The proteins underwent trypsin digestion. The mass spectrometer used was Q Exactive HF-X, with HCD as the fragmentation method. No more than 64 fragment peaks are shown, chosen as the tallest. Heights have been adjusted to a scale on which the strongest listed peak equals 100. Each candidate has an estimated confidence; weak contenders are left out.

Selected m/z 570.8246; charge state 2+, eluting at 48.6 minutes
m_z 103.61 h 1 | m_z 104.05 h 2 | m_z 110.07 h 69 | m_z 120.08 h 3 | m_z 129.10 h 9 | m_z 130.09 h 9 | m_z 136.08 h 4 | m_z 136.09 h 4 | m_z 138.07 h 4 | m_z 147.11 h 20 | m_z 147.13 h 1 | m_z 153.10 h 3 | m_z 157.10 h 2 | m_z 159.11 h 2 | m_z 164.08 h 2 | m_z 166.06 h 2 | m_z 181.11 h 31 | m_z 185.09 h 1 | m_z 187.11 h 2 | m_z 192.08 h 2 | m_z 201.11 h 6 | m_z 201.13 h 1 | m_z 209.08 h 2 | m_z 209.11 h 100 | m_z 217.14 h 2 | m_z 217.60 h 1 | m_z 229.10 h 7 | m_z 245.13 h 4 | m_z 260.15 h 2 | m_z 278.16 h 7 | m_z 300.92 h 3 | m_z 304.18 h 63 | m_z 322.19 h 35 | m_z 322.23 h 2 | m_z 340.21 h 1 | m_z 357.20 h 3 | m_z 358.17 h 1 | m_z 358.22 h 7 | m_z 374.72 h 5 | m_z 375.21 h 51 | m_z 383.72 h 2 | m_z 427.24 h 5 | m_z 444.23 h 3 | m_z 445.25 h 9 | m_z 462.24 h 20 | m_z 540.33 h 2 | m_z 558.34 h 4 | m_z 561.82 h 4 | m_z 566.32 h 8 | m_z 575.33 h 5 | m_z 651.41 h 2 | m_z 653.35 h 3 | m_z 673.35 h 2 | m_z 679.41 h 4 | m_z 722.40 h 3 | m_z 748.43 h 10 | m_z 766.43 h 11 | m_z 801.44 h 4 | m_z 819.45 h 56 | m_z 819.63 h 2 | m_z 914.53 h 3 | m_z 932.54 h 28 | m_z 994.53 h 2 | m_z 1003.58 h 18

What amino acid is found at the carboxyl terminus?
Lysine, symbol K.

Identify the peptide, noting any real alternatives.
HALPFLSPMK [high, 99%]

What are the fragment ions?
104.05 imm(M) | 110.07 imm(H) | 120.08 imm(F) | 129.10 y1-18 | 130.09 y1-17 | 147.11 y1 | 157.10 internal SP-28 | 181.11 a2 | 185.09 internal SP | 201.11 internal PM-28 | 201.13 internal LS | 209.11 b2 | 217.14 internal PF-28 | 229.10 internal PM | 245.13 internal PF | 260.15 y2-18 | 278.16 y2 | 304.18 b3-18 | 322.19 b3 | 340.21 b6^2 | 357.20 y3-18 | 358.22 internal LPF | 374.72 b7-18^2 | 375.21 y3 | 383.72 b7^2 | 444.23 y4-18 | 445.25 internal PFLS | 462.24 y4 | 561.82 precursor-18^2 | 566.32 b5 | 575.33 y5 | 651.41 a6 | 673.35 internal PFLSPM | 679.41 b6 | 722.40 y6 | 748.43 b7-18 | 766.43 b7 | 801.44 y7-18 | 819.45 y7 | 914.53 y8-18 | 932.54 y8 | 994.53 b9 | 1003.58 y9